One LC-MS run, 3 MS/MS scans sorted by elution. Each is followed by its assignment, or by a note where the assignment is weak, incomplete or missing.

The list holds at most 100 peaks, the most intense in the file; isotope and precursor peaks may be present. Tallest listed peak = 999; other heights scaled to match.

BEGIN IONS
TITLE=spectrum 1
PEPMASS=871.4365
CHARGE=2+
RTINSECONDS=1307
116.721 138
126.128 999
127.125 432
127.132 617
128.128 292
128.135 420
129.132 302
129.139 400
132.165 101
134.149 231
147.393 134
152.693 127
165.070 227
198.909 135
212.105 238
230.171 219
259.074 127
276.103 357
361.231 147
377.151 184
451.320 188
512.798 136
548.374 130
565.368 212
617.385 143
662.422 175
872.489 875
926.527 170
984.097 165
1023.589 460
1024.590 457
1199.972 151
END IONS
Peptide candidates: no reliable match

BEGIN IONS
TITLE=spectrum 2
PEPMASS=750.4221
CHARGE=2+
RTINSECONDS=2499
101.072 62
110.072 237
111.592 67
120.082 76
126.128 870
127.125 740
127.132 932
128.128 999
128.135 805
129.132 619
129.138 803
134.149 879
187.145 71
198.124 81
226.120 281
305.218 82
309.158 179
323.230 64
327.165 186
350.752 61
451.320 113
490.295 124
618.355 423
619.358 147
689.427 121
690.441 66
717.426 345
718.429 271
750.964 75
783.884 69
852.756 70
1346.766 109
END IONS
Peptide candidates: no confident match

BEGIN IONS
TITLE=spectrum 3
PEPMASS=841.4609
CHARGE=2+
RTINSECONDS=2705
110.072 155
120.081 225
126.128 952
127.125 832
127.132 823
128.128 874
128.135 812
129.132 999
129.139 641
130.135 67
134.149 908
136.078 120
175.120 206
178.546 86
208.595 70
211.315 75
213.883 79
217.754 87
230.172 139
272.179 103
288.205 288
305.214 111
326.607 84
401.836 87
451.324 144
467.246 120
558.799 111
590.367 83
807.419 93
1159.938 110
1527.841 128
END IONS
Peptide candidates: unknown

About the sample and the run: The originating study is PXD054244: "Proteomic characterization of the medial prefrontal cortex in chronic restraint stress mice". Sample from Mus musculus. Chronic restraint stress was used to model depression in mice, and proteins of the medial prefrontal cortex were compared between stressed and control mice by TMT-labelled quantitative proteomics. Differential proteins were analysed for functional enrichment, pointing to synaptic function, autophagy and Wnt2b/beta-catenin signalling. Sample details: material: medial prefrontal cortex. The enzyme used for digestion was trypsin. Spectra from Orbitrap Fusion Lumos.